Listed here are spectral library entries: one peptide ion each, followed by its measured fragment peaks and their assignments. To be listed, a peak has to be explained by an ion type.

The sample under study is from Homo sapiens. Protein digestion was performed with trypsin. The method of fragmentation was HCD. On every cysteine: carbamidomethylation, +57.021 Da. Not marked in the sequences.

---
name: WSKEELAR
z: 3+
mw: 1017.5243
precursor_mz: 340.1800
m_z: [158.093, 159.092, 175.119, 193.098, 246.156, 334.507, 359.241, 373.215, 407.727, 416.729, 488.284, 599.319, 617.328]
abundance: [11, 52, 66, 11, 50, 32, 45, 25, 6, 46, 44, 20, 100]
label: ["y1-17", "imm W", "y1", "b3-17^2", "y2", "precursor-17^3", "y3", "y6^2", "y7-18^2", "y7^2", "y4", "y5-18", "y5"]
Posterior probability: 90%